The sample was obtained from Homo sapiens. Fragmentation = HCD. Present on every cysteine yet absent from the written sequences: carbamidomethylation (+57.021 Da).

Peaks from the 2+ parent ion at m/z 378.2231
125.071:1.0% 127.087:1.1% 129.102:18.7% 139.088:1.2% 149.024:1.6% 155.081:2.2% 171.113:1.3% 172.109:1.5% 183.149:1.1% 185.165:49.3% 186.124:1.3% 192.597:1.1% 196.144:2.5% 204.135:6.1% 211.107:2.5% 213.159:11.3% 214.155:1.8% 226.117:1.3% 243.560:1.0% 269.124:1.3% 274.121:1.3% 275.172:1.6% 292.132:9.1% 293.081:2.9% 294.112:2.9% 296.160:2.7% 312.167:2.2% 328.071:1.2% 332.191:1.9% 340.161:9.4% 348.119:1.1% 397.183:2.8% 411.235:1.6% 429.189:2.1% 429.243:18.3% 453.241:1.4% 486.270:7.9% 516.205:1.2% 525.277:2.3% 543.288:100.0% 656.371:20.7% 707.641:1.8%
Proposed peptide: VLGGPGAGK, 99%
PTMs: none; Elemental formula: C33H58N10O10; Precursor mass error: -2.8 ppm; Intensity explained: 80%; Bonds covered: 7 of 8; Protein match: UMP-CMP kinase (CMPK1, P30085); Residues: 8-16; Precursor neutral mass: 754.432 Da; Order not shown by the fragments: G8-K9
Ion assignments:
125.071:1.0%(?) 127.087:1.1%(int. GP-CO) 129.102:18.7%(y1-H2O) 139.088:1.2%(?) 149.024:1.6%(?) 155.081:2.2%(int. GP) 171.113:1.3%(int. LG) 172.109:1.5%(?) 183.149:1.1%(?) 185.165:49.3%(a2) 186.124:1.3%(y2-H2O) 192.597:1.1%(?) 196.144:2.5%(?) 204.135:6.1%(y2) 211.107:2.5%(?) 213.159:11.3%(b2) 214.155:1.8%(?) 226.117:1.3%(int. PGA) 243.560:1.0%(?) 269.124:1.3%(int. GGPG) 274.121:1.3%(?) 275.172:1.6%(y3) 292.132:9.1%(?) 293.081:2.9%(?) 294.112:2.9%(?) 296.160:2.7%(?) 312.167:2.2%(?) 328.071:1.2%(?) 332.191:1.9%(y4) 340.161:9.4%(?) 348.119:1.1%(?) 397.183:2.8%(?) 411.235:1.6%(?) 429.189:2.1%(?) 429.243:18.3%(y5) 453.241:1.4%(?) 486.270:7.9%(y6) 516.205:1.2%(?) 525.277:2.3%(?) 543.288:100.0%(y7) 656.371:20.7%(y8) 707.641:1.8%(?)